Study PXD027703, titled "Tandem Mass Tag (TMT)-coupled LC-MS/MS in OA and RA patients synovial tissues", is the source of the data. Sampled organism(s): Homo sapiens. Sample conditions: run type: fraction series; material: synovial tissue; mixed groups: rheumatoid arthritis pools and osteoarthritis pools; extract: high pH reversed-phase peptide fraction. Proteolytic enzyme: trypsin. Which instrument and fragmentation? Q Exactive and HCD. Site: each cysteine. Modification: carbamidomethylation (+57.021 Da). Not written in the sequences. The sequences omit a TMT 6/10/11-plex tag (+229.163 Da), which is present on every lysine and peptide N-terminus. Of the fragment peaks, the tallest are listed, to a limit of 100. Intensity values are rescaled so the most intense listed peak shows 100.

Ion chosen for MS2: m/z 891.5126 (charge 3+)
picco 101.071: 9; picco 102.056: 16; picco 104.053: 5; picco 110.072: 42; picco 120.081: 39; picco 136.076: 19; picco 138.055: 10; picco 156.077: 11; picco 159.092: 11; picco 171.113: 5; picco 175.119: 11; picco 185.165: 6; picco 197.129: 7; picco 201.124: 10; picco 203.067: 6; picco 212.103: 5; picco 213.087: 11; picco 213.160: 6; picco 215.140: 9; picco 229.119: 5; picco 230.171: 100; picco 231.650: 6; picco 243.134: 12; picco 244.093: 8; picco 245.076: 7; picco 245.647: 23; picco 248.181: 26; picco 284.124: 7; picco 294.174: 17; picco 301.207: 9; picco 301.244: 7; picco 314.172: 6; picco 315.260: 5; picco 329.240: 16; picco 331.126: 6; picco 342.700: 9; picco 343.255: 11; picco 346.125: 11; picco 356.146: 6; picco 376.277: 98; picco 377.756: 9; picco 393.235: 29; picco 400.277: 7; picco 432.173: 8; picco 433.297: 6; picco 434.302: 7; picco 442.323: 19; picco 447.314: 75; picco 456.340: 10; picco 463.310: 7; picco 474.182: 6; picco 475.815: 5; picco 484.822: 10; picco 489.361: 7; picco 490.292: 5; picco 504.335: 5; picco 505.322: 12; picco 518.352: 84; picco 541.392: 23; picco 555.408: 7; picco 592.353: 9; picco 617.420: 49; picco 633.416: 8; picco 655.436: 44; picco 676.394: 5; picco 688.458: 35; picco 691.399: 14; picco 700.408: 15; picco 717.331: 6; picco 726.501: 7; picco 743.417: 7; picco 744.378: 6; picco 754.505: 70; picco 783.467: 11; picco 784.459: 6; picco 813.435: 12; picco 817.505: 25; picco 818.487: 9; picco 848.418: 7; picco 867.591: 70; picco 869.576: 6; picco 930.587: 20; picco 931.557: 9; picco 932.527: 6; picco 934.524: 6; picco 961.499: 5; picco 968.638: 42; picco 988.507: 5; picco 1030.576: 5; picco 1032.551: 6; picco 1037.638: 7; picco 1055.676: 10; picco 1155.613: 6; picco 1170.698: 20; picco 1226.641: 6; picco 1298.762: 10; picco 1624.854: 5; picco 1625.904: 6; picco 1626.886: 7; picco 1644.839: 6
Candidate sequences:
- VLVNVLTSDQTEDVLEAVAAK - near certain
Molecular formula: C112[13C]8H204N26[15N]2O39; Monoisotopic mass: 2671.5050 Da; Source protein: Sorting nexin-17 (SNX17, Q15036); Protein positions: 129-149; Taxon: Homo sapiens; Neutral mass: 2671.516 Da
Interpreted peaks:
* 101.071 = immonium Q
* 102.056 = immonium E
* 171.113 = internal AV
* 185.165 = internal LV-CO
* 197.129 = internal LT-H2O
* 203.067 = internal SD
* 213.160 = internal LV
* 215.140 = internal LT
* 230.171 = intact tag
* 243.134 = internal LE
* 244.093 = internal DQ
* 245.076 = internal ED
* 301.244 = a1
* 314.172 = internal LEA
* 329.240 = b1
* 331.126 = internal SDQ
* 346.125 = internal TED
* 376.277 = y1
* 432.173 = internal TSDQ
* 442.323 = b2
* 447.314 = y2
* 474.182 = internal DQTE
* 518.352 = y3
* 541.392 = b3
* 617.420 = y4
* 655.436 = b4
* 688.458 = y5
* 754.505 = b5
* 817.505 = y6
* 867.591 = b6
* 930.587 = y7
* 968.638 = b7
* 1055.676 = b8
* 1170.698 = b9
* 1298.762 = b10